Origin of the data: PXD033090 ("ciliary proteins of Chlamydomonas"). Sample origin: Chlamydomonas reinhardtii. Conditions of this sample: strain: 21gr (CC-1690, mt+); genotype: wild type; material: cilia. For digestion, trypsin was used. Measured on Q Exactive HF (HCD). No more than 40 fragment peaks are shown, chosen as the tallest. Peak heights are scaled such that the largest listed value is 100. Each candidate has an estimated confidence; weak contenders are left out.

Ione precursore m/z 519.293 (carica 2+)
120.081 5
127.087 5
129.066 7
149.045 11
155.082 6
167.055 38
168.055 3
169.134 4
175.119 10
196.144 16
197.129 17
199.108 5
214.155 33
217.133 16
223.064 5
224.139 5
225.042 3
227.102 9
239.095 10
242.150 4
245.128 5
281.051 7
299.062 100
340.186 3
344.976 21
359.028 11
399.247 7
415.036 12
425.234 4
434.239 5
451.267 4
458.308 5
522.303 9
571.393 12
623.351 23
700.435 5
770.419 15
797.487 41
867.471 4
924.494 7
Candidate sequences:
#1 LGPFTALYR - secure
Modifications: none
Calculated mass: 1036.5706 Da
Explained intensity: 17%
Backbone bonds with an ion: 7 of 8
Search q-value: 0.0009
Precursor neutral mass: 1036.571 Da
Order not fixed by the main ion series: L7-Y8
Matched peaks: 175.12 -> y1; 451.27 -> y3; 522.30 -> y4; 623.35 -> y5; 770.42 -> y6; 867.47 -> y7; 434.24 -> y7(2+); 924.49 -> y8; 425.23 -> y7-H2O(2+); 120.08 -> F immonium